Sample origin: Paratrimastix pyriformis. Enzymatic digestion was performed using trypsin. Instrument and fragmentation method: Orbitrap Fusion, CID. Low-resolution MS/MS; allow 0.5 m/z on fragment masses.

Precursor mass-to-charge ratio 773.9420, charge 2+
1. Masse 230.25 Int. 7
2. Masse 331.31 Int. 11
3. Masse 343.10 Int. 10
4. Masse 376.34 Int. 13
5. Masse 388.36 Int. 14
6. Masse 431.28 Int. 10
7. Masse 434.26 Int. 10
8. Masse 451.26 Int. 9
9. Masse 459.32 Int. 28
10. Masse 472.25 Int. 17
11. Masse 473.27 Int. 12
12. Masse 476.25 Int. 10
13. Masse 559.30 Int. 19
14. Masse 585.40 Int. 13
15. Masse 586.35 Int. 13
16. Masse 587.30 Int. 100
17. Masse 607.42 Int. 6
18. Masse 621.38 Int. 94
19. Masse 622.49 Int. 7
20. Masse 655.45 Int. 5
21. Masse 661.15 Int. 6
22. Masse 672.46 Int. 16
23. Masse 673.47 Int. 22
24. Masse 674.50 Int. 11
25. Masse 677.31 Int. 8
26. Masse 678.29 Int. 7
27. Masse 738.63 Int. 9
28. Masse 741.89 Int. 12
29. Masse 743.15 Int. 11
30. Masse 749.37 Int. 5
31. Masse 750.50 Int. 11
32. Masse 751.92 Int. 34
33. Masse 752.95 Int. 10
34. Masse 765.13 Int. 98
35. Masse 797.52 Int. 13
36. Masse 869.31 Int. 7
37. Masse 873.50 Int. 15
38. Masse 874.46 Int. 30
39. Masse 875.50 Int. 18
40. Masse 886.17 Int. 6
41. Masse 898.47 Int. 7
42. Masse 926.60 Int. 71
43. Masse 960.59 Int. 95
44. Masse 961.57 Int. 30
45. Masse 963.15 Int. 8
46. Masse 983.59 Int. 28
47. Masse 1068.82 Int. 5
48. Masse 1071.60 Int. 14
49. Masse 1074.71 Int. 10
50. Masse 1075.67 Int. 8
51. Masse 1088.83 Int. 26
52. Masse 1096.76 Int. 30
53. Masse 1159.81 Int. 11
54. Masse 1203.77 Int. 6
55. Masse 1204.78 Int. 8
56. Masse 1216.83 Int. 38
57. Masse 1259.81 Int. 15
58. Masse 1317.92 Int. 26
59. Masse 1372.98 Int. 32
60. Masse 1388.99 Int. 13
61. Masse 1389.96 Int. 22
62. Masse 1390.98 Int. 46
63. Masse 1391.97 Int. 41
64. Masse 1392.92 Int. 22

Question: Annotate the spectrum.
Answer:
m/z 451.26: y3 +YLR
m/z 621.38: y5 +GI
m/z 750.50: y6 +E
m/z 960.59: y8 +PL
m/z 1088.83: y9 +Q
m/z 1159.81: y10 +A
m/z 1216.83: y11 +G
m/z 331.31: b1 +(tmt)-T
m/z 388.36: b2 +G
m/z 459.32: b3 +A
m/z 587.30: b4 +Q
m/z 797.52: b6 +PL
m/z 926.60: b7 +E
m/z 983.59: b8 +G
m/z 1096.76: b9 +I
m/z 1259.81: b10 +Y
m/z 1372.98: b11 +L
m/z 434.26: y3-NH3
m/z 1071.60: y9-NH3
m/z 431.28: a3
m/z 559.30: a4
m/z 898.47: a7
m/z 1068.82: a9
m/z 765.13: prec-H2O++
m/z 622.49: y5 isotope
m/z 961.57: y8 isotope

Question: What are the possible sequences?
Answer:
#1 (tmt)-TGAQPLEGIYLR: 99%

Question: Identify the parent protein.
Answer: DNA ligase III (PAPYR_1228, A0ABQ8USF0), residues 180 to 191.

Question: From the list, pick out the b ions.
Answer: b1, b2, b3, b4, b6, b7, b8, b9, b10 and b11.

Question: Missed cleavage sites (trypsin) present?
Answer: Count: 0.

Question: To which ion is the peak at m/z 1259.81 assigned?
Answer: m/z: 1259.81 | Ion: b10 | Description: the first 10 residues (TGAQPLEGIY), charge 1+